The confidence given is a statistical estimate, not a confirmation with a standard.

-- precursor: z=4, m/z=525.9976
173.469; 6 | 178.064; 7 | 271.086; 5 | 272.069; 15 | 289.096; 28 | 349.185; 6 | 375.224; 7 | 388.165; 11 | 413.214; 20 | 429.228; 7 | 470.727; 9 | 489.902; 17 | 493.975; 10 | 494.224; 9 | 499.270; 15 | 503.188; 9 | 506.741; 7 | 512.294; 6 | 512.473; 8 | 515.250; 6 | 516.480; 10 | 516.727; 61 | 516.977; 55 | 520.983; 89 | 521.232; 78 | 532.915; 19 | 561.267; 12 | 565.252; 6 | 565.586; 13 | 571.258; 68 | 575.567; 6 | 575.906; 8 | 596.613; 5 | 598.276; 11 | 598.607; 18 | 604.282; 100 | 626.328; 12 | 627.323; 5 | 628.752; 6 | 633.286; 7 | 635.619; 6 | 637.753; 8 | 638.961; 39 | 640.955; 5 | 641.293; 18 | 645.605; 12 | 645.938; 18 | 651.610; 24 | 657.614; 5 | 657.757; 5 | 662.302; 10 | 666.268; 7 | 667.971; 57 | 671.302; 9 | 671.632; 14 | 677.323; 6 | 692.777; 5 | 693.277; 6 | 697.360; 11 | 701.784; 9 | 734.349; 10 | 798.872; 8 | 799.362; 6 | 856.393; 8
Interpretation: VSENEEEKPSDAPKQEER (strong, 90%)
Elemental formula: C85H137N25O37
Theoretical neutral mass: 2099.9607 Da
Bond coverage: 5 of 17
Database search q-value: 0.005
Protein match: [F-actin]-monooxygenase MICAL3 (Mical3, Q8CJ19)
Organism: Mus musculus
Order not shown by the fragments: E3-S10, A12-K14, Q15-R18
Peaks accounted for:
ion	m/z
y7++	429.228
y4	561.267
b10++	565.252
y16+++	638.961
y17+++	667.971

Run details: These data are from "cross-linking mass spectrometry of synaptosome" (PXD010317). Biological source: Mus musculus. The sample: run type: fraction series; strain: C57BL/6; material: hippocampus; extract: synaptosome fraction; treatment: DSSO cross-linking; fraction: SCX fraction 17. Enzyme: trypsin. Instrument and fragmentation method: LTQ Orbitrap Elite, CID.